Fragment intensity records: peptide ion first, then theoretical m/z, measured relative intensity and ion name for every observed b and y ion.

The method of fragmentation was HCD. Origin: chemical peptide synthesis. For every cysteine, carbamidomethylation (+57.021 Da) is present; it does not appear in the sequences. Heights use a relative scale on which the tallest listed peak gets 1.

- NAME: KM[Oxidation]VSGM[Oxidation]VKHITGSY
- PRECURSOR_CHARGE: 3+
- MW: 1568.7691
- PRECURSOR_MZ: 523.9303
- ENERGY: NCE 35
#MZ	abundance	Ion
182.0812	1.00	y1
269.1132	0.35	y2
276.1376	0.06	b2
326.1347	0.04	y3
333.6511	0.01	b6 2+
375.2061	0.04	b3
427.1823	0.04	y4
462.2381	0.02	b4
515.7623	0.11	b9 2+
519.2595	0.09	b5
572.3043	0.10	b10 2+
598.2924	0.03	y11 2+
622.8281	0.08	b11 2+
647.8267	0.02	y12 2+
651.3389	0.07	b12 2+
666.2949	0.03	b6
677.3253	0.04	y6
694.8549	0.11	b13 2+
721.3444	0.02	y13 2+
765.3633	0.02	b7
805.4203	0.03	y7
893.4583	0.02	b8
904.4887	0.01	y8
$$$$

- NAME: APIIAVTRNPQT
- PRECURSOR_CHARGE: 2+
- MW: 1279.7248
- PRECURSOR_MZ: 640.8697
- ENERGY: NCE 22
#MZ	abundance	Ion
120.0655	0.01	y1
169.0972	0.20	b2
248.1241	0.02	y2
282.1812	0.55	b3
345.1768	0.64	y3
395.2653	0.60	b4
408.2221	0.01	y7 2+
411.7634	0.01	b8 2+
443.7407	0.01	y8 2+
459.2198	0.25	y4
466.3024	0.54	b5
468.7849	0.10	b9 2+
500.2827	0.06	y9 2+
517.3113	0.07	b10 2+
556.8248	0.06	y10 2+
565.3708	0.40	b6
581.3406	1.00	b11 2+
605.3511	0.23	y11 2+
615.3209	0.29	y5
666.4185	0.13	b7
716.3686	0.60	y6
815.4370	0.58	y7
822.5196	0.24	b8
886.4741	0.80	y8
936.5625	0.52	b9
999.5582	0.39	y9
1033.6152	0.01	b10
1112.6422	0.11	y10
1161.6738	0.01	b11
$$$$

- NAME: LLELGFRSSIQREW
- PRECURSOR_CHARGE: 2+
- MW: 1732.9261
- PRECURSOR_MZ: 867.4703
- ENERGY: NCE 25
#MZ	abundance	Ion
205.0972	0.14	y1
227.1754	0.24	b2
356.2180	0.27	b3
490.2408	0.07	y3
618.2994	0.08	y4
633.3229	0.08	y10 2+
689.8649	1.00	y11 2+
700.9041	0.50	b12 2+
754.3862	0.08	y12 2+
765.4254	0.60	b13 2+
818.4155	0.10	y6
829.4930	0.12	b7
905.4476	0.18	y7
1116.6411	0.08	b10
1244.6997	0.08	b11
$$$$

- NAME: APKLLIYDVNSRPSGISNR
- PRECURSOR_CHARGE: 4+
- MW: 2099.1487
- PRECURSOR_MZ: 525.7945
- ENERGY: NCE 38
#MZ	abundance	Ion
169.0972	0.07	b2
175.1190	0.15	y1
262.1837	0.01	b5 2+
289.1619	0.02	y2
297.1921	0.07	b3
365.6957	0.04	y7 2+
376.1939	0.09	y3
410.2762	0.23	b4
443.7463	0.04	y8 2+
457.7709	0.02	b8 2+
487.2623	0.22	y9 2+
489.2780	0.01	y4
523.3602	0.48	b5
544.2838	1.00	y10 2+
546.2994	0.04	y5
593.8180	0.84	y11 2+
633.3315	0.05	y6
636.4443	0.36	b6
651.3315	0.89	y12 2+
730.3842	0.41	y7
732.8631	0.43	y13 2+
789.4052	0.03	y14 2+
799.5076	0.01	b7
845.9472	0.03	y15 2+
902.4892	0.04	y16 2+
914.5346	0.05	b8
$$$$

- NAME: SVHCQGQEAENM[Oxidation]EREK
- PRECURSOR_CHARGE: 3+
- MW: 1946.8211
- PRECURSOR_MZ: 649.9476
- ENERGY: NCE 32
#MZ	abundance	Ion
324.1666	0.70	b3
411.6924	0.24	y6 2+
432.2565	0.17	y3
463.6929	0.47	b8 2+
476.2137	0.17	y7 2+
484.1973	0.15	b4
499.2114	0.19	b9 2+
511.7322	0.18	y8 2+
561.2991	0.27	y4
612.2559	0.19	b5
668.7935	0.19	y11 2+
669.2773	0.43	b6
708.3345	0.17	y5
732.8228	0.15	y12 2+
797.3359	0.40	b7
812.8381	1.00	y13 2+
822.3774	0.64	y6
881.3676	0.84	y14 2+
926.3785	0.26	b8
951.4200	0.41	y7
997.4156	0.19	b9
1022.4572	0.34	y8
$$$$

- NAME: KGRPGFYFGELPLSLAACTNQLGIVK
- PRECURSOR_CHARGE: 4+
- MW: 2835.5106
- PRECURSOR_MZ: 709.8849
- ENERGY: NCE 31
#MZ	abundance	Ion
147.1128	0.28	y1
186.1237	0.01	b2
246.1812	0.33	y2
322.1874	0.02	b6 2+
342.2248	0.01	b3
359.2653	0.05	y3
386.2398	0.01	y7 2+
403.7190	0.02	b7 2+
416.2867	0.29	y4
418.2206	0.02	b11 3+
436.7636	0.03	y8 2+
450.5715	0.10	b12 3+
477.2532	0.05	b8 2+
488.2662	0.02	b13 3+
505.7640	0.03	b9 2+
516.7789	0.17	y9 2+
517.2769	0.18	b14 3+
529.3708	0.17	y5
552.2975	0.05	y10 2+
570.2853	0.25	b10 2+
578.6506	0.03	b16 3+
602.3297	0.01	b17 3+
626.8273	1.00	b11 2+
643.3674	0.02	b6
644.3581	0.02	y12 2+
657.4294	0.08	y6
675.3537	0.12	b12 2+
687.8741	0.04	y13 2+
727.3701	0.02	b20 3+
731.8957	0.26	b13 2+
770.0563	0.03	b21 3+
771.4723	0.22	y7
775.4117	0.66	b14 2+
792.9425	0.02	y15 2+
806.4308	0.04	b7
831.9537	0.28	b15 2+
867.4723	0.23	b16 2+
872.5200	0.33	y8
902.9908	0.15	b17 2+
983.0062	0.03	b18 2+
1032.5507	0.31	y9
1033.5300	0.15	b19 2+
1103.5878	0.25	y10
1139.5632	0.06	b10
1154.5808	0.03	b21 2+
1174.6249	0.13	y11
1239.6335	0.05	b23 2+
1252.6473	0.08	b11
$$$$

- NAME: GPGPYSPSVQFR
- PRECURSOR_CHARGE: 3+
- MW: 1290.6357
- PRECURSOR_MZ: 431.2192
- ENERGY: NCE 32
#MZ	abundance	Ion
155.0815	0.39	b2
175.1190	0.50	y1
212.1030	0.08	b3
322.1874	0.40	y2
367.2032	0.12	y6 2+
450.2459	1.00	y3
472.2191	0.08	b5
492.2509	0.15	y8 2+
549.3143	0.42	y4
636.3464	0.85	y5
656.3038	0.04	b7
733.3992	0.10	y6
743.3359	0.11	b8
820.4312	0.08	y7
983.4945	0.04	y8
$$$$

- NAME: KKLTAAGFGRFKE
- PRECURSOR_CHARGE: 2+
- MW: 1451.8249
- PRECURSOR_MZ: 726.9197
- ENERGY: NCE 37
#MZ	abundance	Ion
148.0604	0.05	y1
257.1972	0.27	b2
370.2813	0.19	b3
420.7218	0.02	y7 2+
423.2238	0.06	y3
456.2403	0.03	y8 2+
471.3289	0.05	b4
542.3661	0.04	b5
579.3250	0.03	y4
613.4032	0.04	b6
636.3464	0.12	y5
662.8723	0.11	y12 2+
783.4148	0.09	y6
840.4363	0.48	y7
911.4734	0.51	y8
982.5105	0.59	y9
1083.5582	1.00	y10
1177.6841	0.03	b11
1196.6422	0.94	y11
1324.7372	0.15	y12
$$$$

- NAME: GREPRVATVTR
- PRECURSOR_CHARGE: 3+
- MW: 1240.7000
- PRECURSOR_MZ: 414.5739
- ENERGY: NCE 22
#MZ	abundance	Ion
175.1190	0.03	y1
214.1299	0.01	b2
298.6668	0.02	b5 2+
343.1725	0.39	b3
348.2010	0.01	b6 2+
375.2350	0.01	y3
434.2434	0.01	b8 2+
450.2747	1.00	y8 2+
476.2827	0.02	y4
483.7776	0.02	b9 2+
514.7960	0.03	y9 2+
534.3015	0.05	b10 2+
547.3198	0.02	y5
646.3882	0.02	y6
$$$$

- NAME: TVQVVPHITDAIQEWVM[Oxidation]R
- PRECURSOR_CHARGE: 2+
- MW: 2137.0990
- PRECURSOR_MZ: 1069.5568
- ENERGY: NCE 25
#MZ	abundance	Ion
175.1190	0.03	y1
201.1234	0.03	b2
322.1544	0.02	y2
329.1819	0.26	b3
421.2228	0.03	y3
428.2504	0.66	b4
527.3188	0.41	b5
607.3021	0.06	y4
736.3447	0.03	y5
757.8746	0.04	y12 2+
761.4304	0.05	b7
806.4011	0.78	y13 2+
855.9352	0.17	y14 2+
864.4033	0.06	y6
874.5145	0.12	b8
905.4694	0.07	y15 2+
969.4987	0.13	y16 2+
975.5622	0.02	b9
977.4873	0.02	y7
1019.0330	0.01	y17 2+
1048.5244	0.12	y8
1090.5891	0.08	b10
1161.6262	0.02	b11
1163.5514	0.02	y9
1264.5990	0.16	y10
1274.7103	0.03	b12
1377.6831	0.06	y11
1402.7689	0.01	b13
1514.7421	0.04	y12
1531.8115	0.02	b14
1611.7948	1.00	y13
1710.8632	0.06	y14
1809.9316	0.01	y15
1816.9592	0.02	b16
$$$$

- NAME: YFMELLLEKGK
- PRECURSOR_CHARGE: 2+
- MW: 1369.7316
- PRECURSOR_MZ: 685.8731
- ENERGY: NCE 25
#MZ	abundance	Ion
147.1128	0.09	y1
204.1343	0.21	y2
311.1390	0.88	b2
332.2292	0.25	y3
442.1795	0.15	b3
461.2718	0.24	y4
465.2870	0.01	y8 2+
530.8072	0.62	y9 2+
571.2221	0.19	b4
574.3559	0.39	y5
604.3414	0.36	y10 2+
684.3062	0.19	b5
687.4399	0.57	y6
797.3902	0.17	b6
800.5240	0.43	y7
910.4743	0.08	b7
929.5666	0.50	y8
1039.5168	0.07	b8
1060.6071	1.00	y9
1167.6118	0.02	b9
1207.6755	0.09	y10
1224.6333	0.05	b10
$$$$

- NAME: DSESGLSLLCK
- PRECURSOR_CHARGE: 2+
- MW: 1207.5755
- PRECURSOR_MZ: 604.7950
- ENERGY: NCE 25
#MZ	abundance	Ion
147.1128	0.41	y1
203.0663	0.30	b2
307.1435	0.34	y2
332.1089	0.20	b3
419.1409	0.11	b4
420.2275	0.26	y3
476.1623	0.07	b5
503.7655	0.09	y9 2+
533.3116	0.27	y4
589.2464	0.09	b6
620.3436	0.70	y5
733.4277	0.21	y6
790.4492	0.65	y7
877.4811	1.00	y8
1006.5237	0.19	y9
$$$$

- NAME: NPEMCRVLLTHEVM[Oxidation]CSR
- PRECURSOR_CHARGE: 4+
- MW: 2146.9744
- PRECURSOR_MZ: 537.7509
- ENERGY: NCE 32
#MZ	abundance	Ion
175.1190	0.41	y1
212.1030	0.12	b2
262.1510	0.12	y2
285.1122	0.12	y4 2+
422.1816	0.60	y3
467.6971	0.81	y7 2+
506.2623	0.59	y12 3+
518.2209	0.39	y8 2+
559.6058	0.86	y13 3+
569.2170	0.69	y4
574.7630	0.88	y9 2+
576.2740	0.32	b14 3+
603.2860	0.93	y14 3+
631.3050	0.32	y10 2+
646.3002	1.00	y15 3+
668.2855	0.88	y5
676.3341	0.11	b11 2+
678.6511	0.76	y16 3+
797.3281	0.67	y6
934.3870	0.11	y7
1035.4346	0.11	y8
$$$$

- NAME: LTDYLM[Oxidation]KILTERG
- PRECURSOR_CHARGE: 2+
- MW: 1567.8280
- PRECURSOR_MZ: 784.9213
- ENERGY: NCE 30
#MZ	abundance	Ion
215.1390	0.26	b2
232.1404	0.27	y2
330.1660	0.49	b3
462.2307	0.55	y4
493.2293	0.44	b4
575.3148	1.00	y5
606.3134	0.24	b5
620.3419	0.78	y10 2+
677.8554	0.64	y11 2+
688.3988	0.77	y6
728.3792	0.55	y12 2+
816.4938	0.82	y7
963.5292	0.70	y8
1076.6133	0.21	y9
$$$$